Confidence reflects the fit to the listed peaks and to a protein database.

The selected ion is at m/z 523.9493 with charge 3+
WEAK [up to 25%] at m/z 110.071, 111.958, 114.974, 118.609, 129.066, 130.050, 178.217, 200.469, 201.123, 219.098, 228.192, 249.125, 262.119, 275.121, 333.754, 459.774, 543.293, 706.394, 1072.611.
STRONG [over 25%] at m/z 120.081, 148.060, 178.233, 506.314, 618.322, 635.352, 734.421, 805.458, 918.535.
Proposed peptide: VVHAVEVALATFNAE (prob. 0.99)
Theoretical neutral mass: 1568.8199 Da
Error: +4.0 ppm
Backbone bonds with an ion: 7 of 14
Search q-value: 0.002
Protein match: Alpha-2-HS-glycoprotein (AHSG, P12763)
Organism: Bos taurus
Observed mass: 1568.826 Da
Cleavage: one end was not made by the enzyme
Stretches of unproven order: V1-V5, A10-N13
Peaks accounted for: 110.071 is immonium H | 120.081 is immonium F | 130.050 is y1-H2O | 148.060 is y1 | 219.098 is y2 | 249.125 is int TF | 262.119 is int FN | 459.774 is b9 2+ | 506.314 is b5 | 635.352 is b6 | 734.421 is b7 | 805.458 is b8 | 918.535 is b9 | 1072.611 is b11-H2O

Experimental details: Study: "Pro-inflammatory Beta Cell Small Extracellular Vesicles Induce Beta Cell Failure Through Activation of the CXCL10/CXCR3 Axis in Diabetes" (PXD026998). Biological source: Mus musculus. Experimental condition: strain: MIN6; material: small extracellular vesicles from beta cells. The proteins had been digested by trypsin. Instrument and fragmentation method: Orbitrap Fusion Lumos, HCD.